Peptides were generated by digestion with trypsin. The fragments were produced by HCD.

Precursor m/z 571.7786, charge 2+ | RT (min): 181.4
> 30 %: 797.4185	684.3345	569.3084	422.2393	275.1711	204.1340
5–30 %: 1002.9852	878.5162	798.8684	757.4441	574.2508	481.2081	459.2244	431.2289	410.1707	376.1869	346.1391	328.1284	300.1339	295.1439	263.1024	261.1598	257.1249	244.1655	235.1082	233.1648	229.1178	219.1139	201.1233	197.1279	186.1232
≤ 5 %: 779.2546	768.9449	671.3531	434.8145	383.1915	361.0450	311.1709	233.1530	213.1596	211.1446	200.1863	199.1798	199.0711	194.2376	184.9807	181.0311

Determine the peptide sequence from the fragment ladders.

The neutral mass calculated from the precursor m/z 571.7786 and charge 2+ is 1141.543 Da.

y series, C-terminal end first, starting from the mass of water plus a proton (19.018):
y2 204.1340: +185.1162 = possibly G + K
y3 275.1711: +71.0371 = A
y4 422.2393: +147.0682 = F
y5 569.3084: +147.0691 = F
y6 684.3345: +115.0261 = D
y7 797.4185: +113.0840 = L/I
Gap from the last y ion to MH+: 345.13 = a stretch of undetermined residues

In the b series, reading runs from the N-terminus and begins at a proton (1.007):
b(n) 199.0711: +198.0638 = a stretch of undetermined residues
b(n) 346.1391: +147.0680 = F
b(n) 459.2244: +113.0853 = L/I
b(n) 574.2508: +115.0264 = D

Sequence with mass gaps: {198.0638}FLDFFA{185.1162}. Leu and Ile weigh the same, so both are written L.

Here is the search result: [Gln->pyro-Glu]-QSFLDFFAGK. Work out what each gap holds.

The gap of 198.0638 is [Gln->pyro-Glu]-QS, calculated 198.064.
The gap of 185.1162 is GK, calculated 185.116.
Peptide mass: 1141.544 Da (calculated).

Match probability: 99%
Annotated peaks: {"y2": 204.1340, "y3": 275.1711, "y4": 422.2393, "y5": 569.3084, "y6": 684.3345, "y7": 797.4185, "b2": 199.0711, "b3": 346.1391, "b4": 459.2244, "b5": 574.2508, "y2-H2O": 186.1232, "b3-H2O": 328.1284, "a4": 431.2289, "int. LD-CO": 201.1233, "int. FA": 219.1139, "int. LD": 229.1178, "int. FL-CO": 233.1648, "int. SF": 235.1082, "int. FL": 261.1598, "int. DF": 263.1024, "int. FF": 295.1439, "int. FLD": 376.1869, "int. DFF": 410.1707, "int. DFFA": 481.2081}